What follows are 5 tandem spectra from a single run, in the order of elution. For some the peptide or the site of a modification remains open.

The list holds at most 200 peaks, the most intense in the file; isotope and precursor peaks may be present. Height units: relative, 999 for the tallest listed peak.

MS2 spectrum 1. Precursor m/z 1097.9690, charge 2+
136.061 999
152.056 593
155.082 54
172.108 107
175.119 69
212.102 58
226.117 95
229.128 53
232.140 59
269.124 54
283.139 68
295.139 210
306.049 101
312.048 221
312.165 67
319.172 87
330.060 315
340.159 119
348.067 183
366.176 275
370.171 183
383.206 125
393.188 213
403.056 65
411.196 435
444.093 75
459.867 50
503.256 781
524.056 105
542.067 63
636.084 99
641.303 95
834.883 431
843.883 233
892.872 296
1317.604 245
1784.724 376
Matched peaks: [(175.119, "y1 +R"), (232.140, "y2 +G"), (319.172, "y3 +S"), (503.256, "y5 +PS"), (1784.724, "y20"), (892.872, "y20^2+"), (212.102, "b3 +GGP"), (269.124, "b4 +G"), (340.159, "b5 +A"), (411.196, "b6 +A"), (1317.604, "y15-H3PO4"), (843.883, "y20-H3PO4^2+"), (393.188, "b6-H2O"), (312.165, "a5"), (226.117, "int PGA"), (283.139, "int GPGA"), (370.171, "int PGGAS")]
Candidates, best first:
1. GGPGAAPGGASPASSSSAASS(+79.97)PSSGR (likely, 70%)
2. GGPGAAPGGASPASSSSAAS(+79.97)SPSSGR (long shot, 10%)
The peaks do not settle the modification site.

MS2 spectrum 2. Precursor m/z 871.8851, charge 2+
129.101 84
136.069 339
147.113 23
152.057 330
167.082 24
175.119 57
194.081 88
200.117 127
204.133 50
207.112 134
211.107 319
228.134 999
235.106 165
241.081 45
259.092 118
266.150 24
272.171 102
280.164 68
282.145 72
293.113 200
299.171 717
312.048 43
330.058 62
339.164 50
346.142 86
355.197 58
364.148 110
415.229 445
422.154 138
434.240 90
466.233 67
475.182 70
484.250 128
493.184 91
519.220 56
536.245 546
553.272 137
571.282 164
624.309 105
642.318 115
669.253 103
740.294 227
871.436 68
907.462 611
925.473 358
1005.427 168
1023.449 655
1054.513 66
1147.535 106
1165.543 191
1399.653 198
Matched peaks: [(147.113, "y1 +K"), (204.133, "y2 +G"), (415.229, "y4 +PN"), (669.253, "y6 +SS(+79.97)"), (740.294, "y7 +A"), (1023.449, "y10 +PSV"), (228.134, "b2 +VQ"), (299.171, "b3 +A"), (129.101, "y1-H2O"), (484.250, "y5-H3PO4"), (571.282, "y6-H3PO4"), (642.318, "y7-H3PO4"), (925.473, "y10-H3PO4"), (1054.513, "y11-H3PO4"), (211.107, "b2-NH3"), (282.145, "b3-NH3"), (207.112, "int AY-CO"), (235.106, "int AY"), (241.081, "int EE-H2O"), (259.092, "int EE"), (293.113, "int YE"), (355.197, "int PSVA"), (364.148, "int AYE"), (422.154, "int YEE")]
Candidates, best first:
1. VQAYEEPSVASS(+79.97)PNGK (very likely, 95%)
PTMs: phosphorylation on S12
Backbone bonds with an ion: 8 of 15
From protein: Ribonucleases P/MRP protein subunit POP1 (POP1, Q99575)
Location: 719-734

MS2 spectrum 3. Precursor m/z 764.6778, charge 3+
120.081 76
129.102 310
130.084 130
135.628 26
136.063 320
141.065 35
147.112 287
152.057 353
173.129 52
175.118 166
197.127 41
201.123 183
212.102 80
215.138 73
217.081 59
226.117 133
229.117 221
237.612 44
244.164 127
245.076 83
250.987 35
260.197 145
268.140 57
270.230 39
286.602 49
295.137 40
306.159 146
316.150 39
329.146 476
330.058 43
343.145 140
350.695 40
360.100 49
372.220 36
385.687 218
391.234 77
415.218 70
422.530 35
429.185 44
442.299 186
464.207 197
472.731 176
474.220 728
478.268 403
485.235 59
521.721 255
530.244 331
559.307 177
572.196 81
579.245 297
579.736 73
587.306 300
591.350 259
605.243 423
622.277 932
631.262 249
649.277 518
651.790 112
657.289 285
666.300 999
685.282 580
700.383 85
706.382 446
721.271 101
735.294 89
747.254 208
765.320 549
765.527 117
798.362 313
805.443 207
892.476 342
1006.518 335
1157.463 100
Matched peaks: [(147.112, "y1 +K"), (260.197, "y2 +L"), (391.234, "y3 +M"), (478.268, "y4 +S"), (591.350, "y5 +I"), (706.382, "y6 +D"), (805.443, "y7 +V"), (892.476, "y8 +S"), (1006.518, "y9 +N"), (268.140, "b2 +(-17.03)-QR"), (572.196, "b4 +S(+79.97)H"), (286.602, "b4^2+"), (685.282, "b5 +I"), (343.145, "b5^2+"), (798.362, "b6 +L"), (464.207, "b7^2+ +E"), (521.721, "b8^2+ +D"), (1157.463, "b9 +D"), (129.102, "y1-H2O"), (130.084, "y1-NH3"), (474.220, "b4-H3PO4"), (237.612, "b4-H3PO4^2+"), (587.306, "b5-H3PO4"), (700.383, "b6-H3PO4"), (350.695, "b6-H3PO4^2+"), (415.218, "b7-H3PO4^2+"), (472.731, "b8-H3PO4^2+"), (530.244, "b9-H3PO4^2+"), (651.790, "b11-H3PO4^2+"), (735.294, "b12-H2O^2+"), (657.289, "a5"), (173.129, "int IS-CO"), (201.123, "int IS"), (217.081, "int ED-CO"), (229.117, "int DI"), (245.076, "int ED"), (316.150, "int DIS"), (360.100, "int EDD")]
Candidates, best first:
1. (-17.03)-QRS(+79.97)HILEDDENSVDISMLK (near certain, 99%)
PTMs: cyclisation to pyroglutamate on the N-terminus and phosphorylation on S3
Backbone bonds with an ion: 16 of 18
From protein: WD repeat and HMG-box DNA-binding protein 1 (WDHD1, O75717)
Location: 372-390

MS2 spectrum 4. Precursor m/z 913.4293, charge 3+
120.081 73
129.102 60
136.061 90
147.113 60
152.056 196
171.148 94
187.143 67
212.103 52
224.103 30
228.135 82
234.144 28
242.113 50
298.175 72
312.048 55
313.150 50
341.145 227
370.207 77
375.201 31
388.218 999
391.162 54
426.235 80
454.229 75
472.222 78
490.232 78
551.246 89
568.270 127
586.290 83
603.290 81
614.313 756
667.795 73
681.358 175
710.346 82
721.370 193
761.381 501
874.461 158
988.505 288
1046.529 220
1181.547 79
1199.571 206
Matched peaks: [(147.113, "y1 +K"), (234.144, "y2 +S"), (388.218, "y4 +PG"), (614.313, "y6 +PE"), (761.381, "y7 +F"), (874.461, "y8 +L"), (988.505, "y9 +N"), (721.370, "y13^2+"), (490.232, "b5"), (129.102, "y1-H2O"), (370.207, "y4-H2O"), (426.235, "b5-CH4SO"), (472.222, "b5-H2O"), (1199.571, "b14-H3PO4"), (171.148, "a2"), (224.103, "int PGS-H2O"), (228.135, "int NL"), (242.113, "int PGS"), (341.145, "int PEN"), (375.201, "int NLF"), (391.162, "int VGSM(+15.99)"), (454.229, "int PENL"), (568.270, "int PENLN"), (681.358, "int PENLNL"), (120.081, "imm(F)")]
Candidates, best first:
1. VVGSM(+15.99)PTAGSAGS(+79.97)VPENLNLFPEPGSK (toss-up, 45%)
2. VVGSM(+15.99)PTAGS(+79.97)AGSVPENLNLFPEPGSK (long shot, 25%)
3. VVGSM(+15.99)PT(+79.97)AGSAGSVPENLNLFPEPGSK (long shot, 15%)
The peaks do not settle the modification site.
From protein: Stromal membrane-associated protein 2 (SMAP2, Q8WU79)
Location: 228-254

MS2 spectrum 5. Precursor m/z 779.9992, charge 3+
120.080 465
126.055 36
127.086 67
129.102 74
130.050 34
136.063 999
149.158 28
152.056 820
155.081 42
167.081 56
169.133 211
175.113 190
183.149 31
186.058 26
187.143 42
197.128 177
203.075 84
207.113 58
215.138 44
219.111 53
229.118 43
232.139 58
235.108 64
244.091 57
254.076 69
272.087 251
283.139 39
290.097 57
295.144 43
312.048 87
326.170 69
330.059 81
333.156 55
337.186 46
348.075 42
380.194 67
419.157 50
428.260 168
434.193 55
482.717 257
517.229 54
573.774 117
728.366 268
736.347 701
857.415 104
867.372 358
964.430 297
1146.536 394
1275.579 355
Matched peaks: [(232.139, "y2 +GR"), (867.372, "y7"), (434.193, "y7^2+"), (964.430, "y8 +P"), (482.717, "y8^2+"), (290.097, "b3 +DSS"), (517.229, "y9-H3PO4^2+"), (1146.536, "y10-H3PO4"), (573.774, "y10-H3PO4^2+"), (1275.579, "y11-H3PO4"), (736.347, "y13-H3PO4^2+"), (272.087, "b3-H2O"), (419.157, "b4-H2O"), (169.133, "int PV-CO"), (197.128, "int PV"), (207.113, "int SF-CO"), (219.111, "int FA"), (229.118, "int VE"), (235.108, "int SF"), (283.139, "int ANP"), (295.144, "int FF"), (326.170, "int PVE"), (333.156, "int FAN"), (120.080, "imm(F)")]
Candidates, best first:
1. DSSFFANPVEIS(+79.97)PPYC(+57.02)SQGR (very likely, 90%)
PTMs: phosphorylation on S12 and carbamidomethylation on C16
Backbone bonds with an ion: 4 of 19
From protein: Zinc finger and BTB domain-containing protein 34 (ZBTB34, Q8NCN2)
Location: 153-172

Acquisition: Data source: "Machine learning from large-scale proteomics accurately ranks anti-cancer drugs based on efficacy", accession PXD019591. The analysed material came from Homo sapiens. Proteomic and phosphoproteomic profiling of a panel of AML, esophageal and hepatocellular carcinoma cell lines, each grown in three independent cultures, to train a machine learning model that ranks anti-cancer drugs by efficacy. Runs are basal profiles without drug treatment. Digestion protease: trypsin. The instrument in this experiment was Q Exactive Plus.